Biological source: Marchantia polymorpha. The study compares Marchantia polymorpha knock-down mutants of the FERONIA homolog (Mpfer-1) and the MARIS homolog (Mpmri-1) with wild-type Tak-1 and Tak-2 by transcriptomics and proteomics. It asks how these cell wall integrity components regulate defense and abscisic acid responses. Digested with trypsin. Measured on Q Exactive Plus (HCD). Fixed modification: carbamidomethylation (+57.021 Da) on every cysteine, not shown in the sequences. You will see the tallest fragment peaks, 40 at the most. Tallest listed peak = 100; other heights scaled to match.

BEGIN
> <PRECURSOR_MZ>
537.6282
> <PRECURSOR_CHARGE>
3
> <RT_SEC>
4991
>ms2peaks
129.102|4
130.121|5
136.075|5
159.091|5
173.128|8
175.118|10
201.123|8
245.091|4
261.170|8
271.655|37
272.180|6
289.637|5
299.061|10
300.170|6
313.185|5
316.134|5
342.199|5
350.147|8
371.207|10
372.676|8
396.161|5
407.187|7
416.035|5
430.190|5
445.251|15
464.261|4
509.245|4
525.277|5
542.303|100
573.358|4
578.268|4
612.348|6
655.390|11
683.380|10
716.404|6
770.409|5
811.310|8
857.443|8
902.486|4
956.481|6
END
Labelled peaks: 159.09 [imm(W)], 175.12 [y1], 271.66 [y5²⁺], 300.17 [b2], 313.19 [int(ALQ)], 371.21 [b3], 445.25 [y4], 525.28 [y5-NH3], 542.30 [y5], 612.35 [b5], 655.39 [y6], 683.38 [b6], 770.41 [y7], 857.44 [y8], 956.48 [b9]
Proposed peptide: WLALQAASDIPGNVR 99%
Mods: none
Molecular formula: C72H115N21O21
Theoretical neutral mass: 1609.8576 Da
Bonds covered: 10 of 14
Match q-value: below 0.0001
From protein: Peptidase M1 leukotriene A4 hydrolase/aminopeptidase C-terminal domain-containing protein (AXG93_3102s1340, A0A176W8A8)
Residues: 912-926
Organism: Marchantia polymorpha
Measured neutral mass: 1609.863 Da
Order taken from the database: W1-L2, L4-Q5, G12-V14